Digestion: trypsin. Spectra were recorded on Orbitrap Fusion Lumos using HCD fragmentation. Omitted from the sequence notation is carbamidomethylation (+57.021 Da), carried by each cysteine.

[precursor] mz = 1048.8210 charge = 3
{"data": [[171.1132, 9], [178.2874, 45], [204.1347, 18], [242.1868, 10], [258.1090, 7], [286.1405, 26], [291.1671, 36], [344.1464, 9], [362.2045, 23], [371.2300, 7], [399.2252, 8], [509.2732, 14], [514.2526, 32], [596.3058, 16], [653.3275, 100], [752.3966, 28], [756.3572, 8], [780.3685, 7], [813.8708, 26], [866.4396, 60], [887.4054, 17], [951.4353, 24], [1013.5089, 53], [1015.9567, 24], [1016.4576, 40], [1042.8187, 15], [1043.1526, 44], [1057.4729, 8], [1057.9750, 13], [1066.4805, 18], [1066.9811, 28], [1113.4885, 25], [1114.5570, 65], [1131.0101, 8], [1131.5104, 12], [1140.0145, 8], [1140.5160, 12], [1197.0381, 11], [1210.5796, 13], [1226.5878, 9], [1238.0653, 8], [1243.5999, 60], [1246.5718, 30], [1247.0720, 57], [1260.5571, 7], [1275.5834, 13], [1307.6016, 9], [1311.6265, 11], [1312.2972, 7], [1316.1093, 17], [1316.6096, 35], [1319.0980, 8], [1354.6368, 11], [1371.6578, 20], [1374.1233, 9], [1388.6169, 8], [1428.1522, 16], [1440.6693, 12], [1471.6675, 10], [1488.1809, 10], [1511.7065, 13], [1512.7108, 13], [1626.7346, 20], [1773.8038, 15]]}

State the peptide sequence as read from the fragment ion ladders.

The precursor m/z of 1048.8210 at charge 3+ translates to a neutral mass of 3143.441 Da.

y ladder as read from the C-terminus, with water plus a proton (19.018) as the base:
y2 204.1347: +185.1169 = possibly G + K
y3 291.1671: +87.0324 = S
y4 362.2045: +71.0374 = A
y5 509.2732: +147.0687 = F
y6 596.3058: +87.0326 = S
y7 653.3275: +57.0217 = G
y8 752.3966: +99.0691 = V
y9 866.4396: +114.0430 = N
y10 1013.5089: +147.0693 = F
y11 1114.5570: +101.0481 = T
y12 1243.5999: +129.0429 = E
y13 1371.6578: +128.0579 = Q
Whole peptide (MH+) minus the last y ion: 1772.79 = a gap (residues unknown)

b series from the N-terminal end, starting value H+ (1.007):
b2 171.1132: +170.1059 = possibly A + V, or G + L/I
b3 286.1405: +115.0273 = D
b4 399.2252: +113.0847 = L/I
b5 514.2526: +115.0274 = D
b? 1210.5796: +696.3270 = a gap (residues unknown)
b? 1311.6265: +101.0469 = T
b? 1440.6693: +129.0428 = E
b? 1511.7065: +71.0372 = A
b? 1626.7346: +115.0281 = D
b? 1773.8038: +147.0692 = F

Sequence with mass gaps: <gap 170.1059>DLD<gap 696.3270>TEADFQETFNVGSFAS<gap 185.1169>. Leu and Ile weigh the same, so both are written L.

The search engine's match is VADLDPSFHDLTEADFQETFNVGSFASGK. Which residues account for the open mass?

- VA: calculated 170.106, observed 170.1059
- PSFHDL: calculated 696.323, observed 696.3270
- GK: calculated 185.116, observed 185.1169
Total: 3143.436 Da calculated, 3143.441 Da from the precursor.

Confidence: 99%
Fragment assignments:
204.1347: y2
291.1671: y3
362.2045: y4
509.2732: y5
596.3058: y6
653.3275: y7
752.3966: y8
866.4396: y9
1013.5089: y10
1114.5570: y11
1243.5999: y12
1371.6578: y13
1316.1093: y24++
171.1132: b2
286.1405: b3
399.2252: b4
514.2526: b5
1210.5796: b11
1311.6265: b12
1440.6693: b13
1511.7065: b14
756.3572: b14++
1626.7346: b15
813.8708: b15++
1773.8038: b16
887.4054: b16++
951.4353: b17++
1015.9567: b18++
1066.4805: b19++
1140.0145: b20++
1197.0381: b21++
1246.5718: b22++
1354.6368: y13-NH3
1307.6016: y24-NH3++
1057.4729: b19-H2O++
1057.9750: b19-NH3++
1131.0101: b20-H2O++
1131.5104: b20-NH3++
1238.0653: b22-NH3++
371.2300: a4
1042.8187: parent-H2O+++
1043.1526: parent-NH3+++
258.1090: QE internal
344.1464: DLD internal
1016.4576: b18++ 13C
1066.9811: b19++ 13C
1140.5160: b20++ 13C
1247.0720: b22++ 13C
1316.6096: y24++ 13C
1512.7108: b14 13C